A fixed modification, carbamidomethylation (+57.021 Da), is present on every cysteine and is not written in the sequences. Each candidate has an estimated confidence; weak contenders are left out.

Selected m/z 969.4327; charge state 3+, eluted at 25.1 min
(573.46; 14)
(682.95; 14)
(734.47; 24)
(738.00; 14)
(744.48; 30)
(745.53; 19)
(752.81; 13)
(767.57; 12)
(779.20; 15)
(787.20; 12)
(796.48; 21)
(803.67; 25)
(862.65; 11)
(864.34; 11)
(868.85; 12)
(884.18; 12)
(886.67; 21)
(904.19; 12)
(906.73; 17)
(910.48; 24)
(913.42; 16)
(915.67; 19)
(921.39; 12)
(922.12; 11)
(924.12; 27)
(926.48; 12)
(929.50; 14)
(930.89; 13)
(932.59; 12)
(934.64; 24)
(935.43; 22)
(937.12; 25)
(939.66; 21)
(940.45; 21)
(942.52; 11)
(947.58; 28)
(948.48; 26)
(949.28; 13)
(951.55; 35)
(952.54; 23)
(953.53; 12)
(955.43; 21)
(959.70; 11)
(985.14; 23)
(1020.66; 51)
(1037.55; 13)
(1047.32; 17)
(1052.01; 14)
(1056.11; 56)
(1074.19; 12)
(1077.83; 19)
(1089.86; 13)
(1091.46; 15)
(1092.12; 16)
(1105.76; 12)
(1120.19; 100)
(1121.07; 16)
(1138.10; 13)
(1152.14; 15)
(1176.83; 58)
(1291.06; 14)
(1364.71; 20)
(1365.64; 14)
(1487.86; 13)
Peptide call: YYEVLGAAATTDYNNNQEGREEDQR, probability 0.90
Modifications: none
Elemental formula: C121H180N36O48
Calculated monoisotopic mass: 2905.2751 Da
Precursor mass error: +0.4 ppm
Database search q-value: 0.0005
Source protein: Large proline-rich protein BAG6 (BAG6, A0A9L0R2V0)
Position in protein: 397-421
Protein's organism: Equus caballus
Neutral mass: 2905.276 Da
What each peak is: 884.18: y14^2, 934.64: y15^2, 985.14: y16^2, 1020.66: y17^2, 1056.11: y18^2, 1091.46: y19^2, 1120.19: y20^2, 1176.83: y21^2, 796.48: b7

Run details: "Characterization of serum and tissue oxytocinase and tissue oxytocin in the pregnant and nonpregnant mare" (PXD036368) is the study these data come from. The sample was prepared from Equus caballus. Proteolytic enzyme: trypsin. The instrument in this experiment was Orbitrap Fusion. Expect fragment mass errors of up to 0.5 m/z.